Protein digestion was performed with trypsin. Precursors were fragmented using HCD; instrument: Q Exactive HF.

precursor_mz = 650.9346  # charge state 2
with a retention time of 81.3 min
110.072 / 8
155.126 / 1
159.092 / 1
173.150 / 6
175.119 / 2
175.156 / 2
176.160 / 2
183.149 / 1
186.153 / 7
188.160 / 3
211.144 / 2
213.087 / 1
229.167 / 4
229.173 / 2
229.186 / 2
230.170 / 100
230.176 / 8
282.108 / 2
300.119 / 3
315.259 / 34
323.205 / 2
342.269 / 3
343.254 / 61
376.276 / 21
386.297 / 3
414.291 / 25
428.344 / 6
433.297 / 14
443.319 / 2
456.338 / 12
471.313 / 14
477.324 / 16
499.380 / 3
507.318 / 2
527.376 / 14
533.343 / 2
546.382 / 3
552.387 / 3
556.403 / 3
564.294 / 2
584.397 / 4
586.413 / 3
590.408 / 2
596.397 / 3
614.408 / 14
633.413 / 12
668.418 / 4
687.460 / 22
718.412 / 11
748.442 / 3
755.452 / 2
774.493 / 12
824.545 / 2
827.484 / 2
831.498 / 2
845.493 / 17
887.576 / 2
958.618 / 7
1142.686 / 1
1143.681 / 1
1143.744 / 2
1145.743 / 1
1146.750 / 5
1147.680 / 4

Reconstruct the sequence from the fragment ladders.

Precursor: m/z 650.9346; charge: 2+; neutral mass: 1299.855 Da.

Stepping through the y ions from the C-terminus, beginning from water plus a proton (19.018):
y1 376.276: +357.258 = K(+229.16)
y2 477.324: +101.048 = T
y3 590.408: +113.084 = L/I
y4 687.460: +97.052 = P
y5 774.493: +87.033 = S
y6 887.576: +113.083 = L/I
y7 958.618: +71.042 = A
Last y ion to whole peptide (MH+): 342.24 = L/I with the terminal +229.16

b series, read from the N-terminus, beginning at a proton (1.007):
b1 343.254: +342.247 = L/I with the terminal +229.16
b2 414.291: +71.037 = A
b3 527.376: +113.085 = L/I
b4 614.408: +87.032 = S
b6 824.545: +210.137 = a gap consistent with L/I + P
Subtract the last b ion from the whole peptide (MH+, less water): 458.31 = a gap consistent with K(+229.16) + T

The sequence assigned to this spectrum is [+229.1629]-IALSPITK[+229.1629], and its computed mass is 1299.853 Da. The masses do not tell L from I, so that choice is not read from the ladders.

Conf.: 99%
Ions assigned: int. PI-CO = 183.149, int. PI = 211.144, intact tag = 230.170, a(1) = 315.259, b(1) = 343.254, y(1) = 376.276, a(2) = 386.297, b(2) = 414.291, y(2) = 477.324, a(3) = 499.380, b(3) = 527.376, a(4) = 586.413, y(3) = 590.408, b(4)-H2O = 596.397, b(4) = 614.408, y(4) = 687.460, y(5) = 774.493, b(6) = 824.545, y(6) = 887.576, y(7) = 958.618